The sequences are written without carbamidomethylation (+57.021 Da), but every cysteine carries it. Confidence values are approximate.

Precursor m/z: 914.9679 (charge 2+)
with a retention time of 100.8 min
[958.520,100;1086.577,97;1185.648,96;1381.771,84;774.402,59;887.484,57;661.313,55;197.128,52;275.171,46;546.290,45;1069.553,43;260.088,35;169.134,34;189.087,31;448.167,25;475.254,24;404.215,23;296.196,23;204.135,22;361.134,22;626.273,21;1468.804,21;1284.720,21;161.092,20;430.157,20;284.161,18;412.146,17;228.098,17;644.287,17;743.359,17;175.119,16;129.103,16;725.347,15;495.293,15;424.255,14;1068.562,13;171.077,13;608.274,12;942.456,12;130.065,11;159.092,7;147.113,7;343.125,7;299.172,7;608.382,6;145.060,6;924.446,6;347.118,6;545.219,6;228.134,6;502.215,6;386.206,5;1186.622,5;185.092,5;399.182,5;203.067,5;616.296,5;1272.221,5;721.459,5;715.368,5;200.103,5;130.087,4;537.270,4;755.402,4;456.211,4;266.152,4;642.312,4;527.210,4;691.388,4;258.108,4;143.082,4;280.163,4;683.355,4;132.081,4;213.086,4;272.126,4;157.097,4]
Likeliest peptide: TSGDSPVVQALIDAAEAGK
Reliability: 99%
Elemental formula: C77H129N21O30; Mass error: -0.1 ppm; Explained intensity: 92%; Bonds covered: 16 of 18; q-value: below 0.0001; Order taken from the database: T1-S2, G3-D4
Ions assigned: y1-H2O = 129.103, y1-NH3 = 130.087, AA internal = 143.082, SG internal = 145.060, y1 = 147.113, SP-CO internal = 157.097, a2 = 161.092, PV-CO internal = 169.134, b2-H2O = 171.077, SP internal = 185.092, b2 = 189.087, PV internal = 197.128, QA internal = 200.103, DS internal = 203.067, y2 = 204.135, b3-H2O = 228.098, VQ internal = 228.134, DAA internal = 258.108, SGD internal = 260.088, SPV-H2O internal = 266.152, AAE internal = 272.126, y3 = 275.171, SPV internal = 284.161, PVV internal = 296.196, VQA internal = 299.172, b4-H2O = 343.125, SGDS internal = 347.118, b4 = 361.134, y4-H2O = 386.206, y4 = 404.215, PVVQ internal = 424.255, b5-H2O = 430.157, b5 = 448.167, y5 = 475.254, PVVQA internal = 495.293, b6-H2O = 527.210, b6 = 545.219, y6 = 546.290, PVVQAL internal = 608.382, a7 = 616.296, b7-H2O = 626.273, b7 = 644.287, y7 = 661.313, y14++ = 691.388, a8 = 715.368, b8-H2O = 725.347, b8 = 743.359, y8 = 774.402, y9 = 887.484, b10-H2O = 924.446, b10 = 942.456, y10 = 958.520, y11-H2O = 1068.562, y11-NH3 = 1069.553, y11 = 1086.577, y12 = 1185.648, y13 = 1284.720, y14 = 1381.771, y15 = 1468.804

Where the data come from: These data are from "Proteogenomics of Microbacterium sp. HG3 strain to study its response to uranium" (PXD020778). Sample organism: Microbacterium sp. Conditions of this sample: strain: HG3. Proteolysis was carried out with trypsin. The spectra were recorded on Q Exactive HF.